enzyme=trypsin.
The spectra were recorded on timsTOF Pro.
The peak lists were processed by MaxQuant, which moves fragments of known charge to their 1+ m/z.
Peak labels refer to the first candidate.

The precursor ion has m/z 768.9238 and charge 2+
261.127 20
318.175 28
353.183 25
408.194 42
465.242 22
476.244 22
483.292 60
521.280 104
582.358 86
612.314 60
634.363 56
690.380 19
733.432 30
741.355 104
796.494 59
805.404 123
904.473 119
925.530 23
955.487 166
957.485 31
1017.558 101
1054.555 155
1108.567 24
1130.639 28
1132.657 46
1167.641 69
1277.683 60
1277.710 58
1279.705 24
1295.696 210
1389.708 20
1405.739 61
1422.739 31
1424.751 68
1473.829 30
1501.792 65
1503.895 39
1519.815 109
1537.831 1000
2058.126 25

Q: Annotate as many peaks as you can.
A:
  318.175 y_3
  465.242 y_4
  612.314 y_5
  741.355 y_6
  955.487 y_7
  1054.555 y_8
  1167.641 y_9
  1295.696 y_10
  483.292 b_4
  582.358 b_5
  796.494 b_6
  925.530 b_7
  1277.683 y_10-H2O
  1405.739 y_11-H2O
  353.183 b_3-NH3

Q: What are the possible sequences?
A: IQQLVK[+86.0368]EFFNGK (prob. 0.90)